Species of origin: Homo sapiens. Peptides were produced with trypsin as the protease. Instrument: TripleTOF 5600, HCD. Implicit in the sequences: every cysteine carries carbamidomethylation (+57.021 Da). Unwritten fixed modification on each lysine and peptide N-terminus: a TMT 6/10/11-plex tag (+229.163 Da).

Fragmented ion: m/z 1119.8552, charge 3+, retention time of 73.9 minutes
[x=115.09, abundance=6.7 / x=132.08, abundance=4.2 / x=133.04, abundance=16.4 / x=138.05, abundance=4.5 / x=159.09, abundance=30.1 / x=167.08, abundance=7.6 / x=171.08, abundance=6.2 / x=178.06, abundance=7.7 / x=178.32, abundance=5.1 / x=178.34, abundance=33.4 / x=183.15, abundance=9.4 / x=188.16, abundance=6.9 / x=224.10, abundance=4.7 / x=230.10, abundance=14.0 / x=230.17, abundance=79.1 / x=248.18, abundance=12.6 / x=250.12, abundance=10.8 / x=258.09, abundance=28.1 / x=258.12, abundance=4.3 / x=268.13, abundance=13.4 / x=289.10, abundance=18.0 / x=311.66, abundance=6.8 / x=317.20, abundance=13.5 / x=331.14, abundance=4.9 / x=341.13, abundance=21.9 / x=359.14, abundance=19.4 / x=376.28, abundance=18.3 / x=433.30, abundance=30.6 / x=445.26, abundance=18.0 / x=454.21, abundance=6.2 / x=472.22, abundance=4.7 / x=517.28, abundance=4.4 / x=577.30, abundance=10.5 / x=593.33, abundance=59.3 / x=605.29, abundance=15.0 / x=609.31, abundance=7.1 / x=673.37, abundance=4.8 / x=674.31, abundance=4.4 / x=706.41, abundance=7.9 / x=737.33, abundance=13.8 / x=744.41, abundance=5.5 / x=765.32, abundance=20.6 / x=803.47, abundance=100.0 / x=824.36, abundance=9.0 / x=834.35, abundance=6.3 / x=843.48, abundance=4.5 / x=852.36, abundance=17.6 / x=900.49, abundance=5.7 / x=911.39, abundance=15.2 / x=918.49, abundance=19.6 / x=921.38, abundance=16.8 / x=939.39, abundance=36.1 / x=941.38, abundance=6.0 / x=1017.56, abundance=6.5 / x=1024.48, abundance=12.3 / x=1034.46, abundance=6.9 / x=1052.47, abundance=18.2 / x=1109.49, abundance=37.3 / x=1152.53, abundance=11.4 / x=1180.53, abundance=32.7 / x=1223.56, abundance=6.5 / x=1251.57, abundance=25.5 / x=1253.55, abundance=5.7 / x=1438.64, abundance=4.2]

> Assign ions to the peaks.
imm. C(cam): 133.04
imm. W: 159.09
int PC-28: 230.10
whole tag: 230.17
int PC: 258.09
int AW: 258.12
int QC: 289.10
b1: 317.20
int WGS: 331.14
int PCT-18: 341.13
int PCT: 359.14
y1: 376.28
y2: 433.30
b2: 445.26
int PCTL: 472.22
a3: 577.30
y3: 593.33
b3: 605.29
y4: 706.41
a4: 737.33
b4: 765.32
y5: 803.47
a5: 824.36
b5-18: 834.35
b5: 852.36
y6-18: 900.49
a6: 911.39
y6: 918.49
b6-18: 921.38
b6: 939.39
y7: 1017.56
a7: 1024.48
b7-18: 1034.46
b7: 1052.47
b8: 1109.49
a9: 1152.53
b9: 1180.53
b10: 1251.57

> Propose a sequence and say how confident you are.
SQCCSSLGAAWGSPCTLCQVDPICGK
Confidence in the match: high

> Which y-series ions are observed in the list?
y1, y2, y3, y4, y5, y6 and y7.

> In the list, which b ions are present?
b1, b2, b3, b4, b5, b6, b7, b8, b9 and b10.